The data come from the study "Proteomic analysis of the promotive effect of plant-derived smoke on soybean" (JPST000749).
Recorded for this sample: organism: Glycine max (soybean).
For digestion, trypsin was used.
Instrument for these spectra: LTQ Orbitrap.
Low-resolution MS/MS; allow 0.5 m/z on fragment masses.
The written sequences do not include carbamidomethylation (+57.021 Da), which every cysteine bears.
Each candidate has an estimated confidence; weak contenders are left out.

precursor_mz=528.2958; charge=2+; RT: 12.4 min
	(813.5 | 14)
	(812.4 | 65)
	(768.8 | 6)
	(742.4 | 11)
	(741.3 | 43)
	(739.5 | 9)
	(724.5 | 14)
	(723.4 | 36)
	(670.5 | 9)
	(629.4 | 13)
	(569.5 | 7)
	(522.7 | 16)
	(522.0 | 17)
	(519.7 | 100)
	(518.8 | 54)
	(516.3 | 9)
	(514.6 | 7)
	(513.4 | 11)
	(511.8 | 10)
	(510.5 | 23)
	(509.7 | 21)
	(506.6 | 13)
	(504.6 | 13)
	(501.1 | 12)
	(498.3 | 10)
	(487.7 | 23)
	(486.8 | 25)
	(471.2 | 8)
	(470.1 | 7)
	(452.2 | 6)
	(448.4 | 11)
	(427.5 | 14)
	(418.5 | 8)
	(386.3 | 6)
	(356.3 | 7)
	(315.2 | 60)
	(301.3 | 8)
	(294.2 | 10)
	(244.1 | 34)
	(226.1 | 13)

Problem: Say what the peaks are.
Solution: y2 +PK at 244.1 | y3 +A at 315.2 | y4 +A at 386.3 | y7 +AAT at 629.4 | b5 at 356.3 | b7 +AA at 498.3 | b8 +A at 569.5 | b9 +T at 670.5 | b10 +A at 741.3 | b11 +A at 812.4 | y2-H2O at 226.1 | b10-H2O at 723.4 | prec-H2O++ at 519.7 | b10-H2O iso1 at 724.5 | b10 iso1 at 742.4 | b11 iso1 at 813.5

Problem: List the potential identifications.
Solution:
1. AAAAAAAATAAPK	0.99

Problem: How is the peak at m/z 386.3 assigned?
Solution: m/z 386.3 corresponds to y4, i.e. the last 4 residues (AAPK), charge 1+.

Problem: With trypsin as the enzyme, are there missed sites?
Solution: No site was missed.